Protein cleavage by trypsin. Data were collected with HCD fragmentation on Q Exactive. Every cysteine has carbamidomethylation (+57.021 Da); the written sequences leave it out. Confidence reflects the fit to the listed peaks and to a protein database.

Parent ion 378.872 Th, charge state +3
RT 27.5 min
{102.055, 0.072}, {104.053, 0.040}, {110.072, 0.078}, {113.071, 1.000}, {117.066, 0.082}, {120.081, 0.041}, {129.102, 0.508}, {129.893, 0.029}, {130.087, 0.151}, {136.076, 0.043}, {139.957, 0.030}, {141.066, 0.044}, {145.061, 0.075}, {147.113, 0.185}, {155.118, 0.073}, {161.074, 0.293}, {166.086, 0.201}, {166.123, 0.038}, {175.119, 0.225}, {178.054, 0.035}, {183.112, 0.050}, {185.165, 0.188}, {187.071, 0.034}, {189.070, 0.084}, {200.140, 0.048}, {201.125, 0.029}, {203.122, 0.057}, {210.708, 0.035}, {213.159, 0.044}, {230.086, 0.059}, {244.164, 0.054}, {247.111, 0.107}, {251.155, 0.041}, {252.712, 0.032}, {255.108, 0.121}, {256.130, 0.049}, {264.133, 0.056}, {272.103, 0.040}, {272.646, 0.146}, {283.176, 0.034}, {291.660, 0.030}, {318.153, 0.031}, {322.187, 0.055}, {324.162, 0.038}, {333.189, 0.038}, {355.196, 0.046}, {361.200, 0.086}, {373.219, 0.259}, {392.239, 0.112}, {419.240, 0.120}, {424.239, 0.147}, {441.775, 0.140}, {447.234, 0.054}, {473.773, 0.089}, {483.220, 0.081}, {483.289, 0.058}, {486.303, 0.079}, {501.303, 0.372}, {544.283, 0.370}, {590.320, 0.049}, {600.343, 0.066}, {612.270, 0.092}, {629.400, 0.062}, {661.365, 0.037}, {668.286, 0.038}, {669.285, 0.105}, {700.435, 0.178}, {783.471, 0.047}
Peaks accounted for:
y1 147.113
y5 501.303
y5 2+ 251.155
y6 629.400
y7 700.435
y8 2+ 424.239
y9 2+ 473.773
b2 189.070
y1-H2O 129.102
y1-NH3 130.087
y5-H2O 483.289
y8-CH4SO 783.471
y8-CH4SO 2+ 392.239
y9-CH4SO 2+ 441.775
a2 161.074
internal-PGT 256.130
internal-KPG 283.176
internal-PGTV 355.196
M immonium 104.053
Putative peptide: GMVM(ox)AKPGTVK
Certainty: confident
Modified residues: oxidation on M4
Molecular formula: C48H87N13O14S2
Calculated monoisotopic mass: 1133.5937 Da
Bonds covered: 6 of 10
Order taken from the database: G1-M2, P7-V10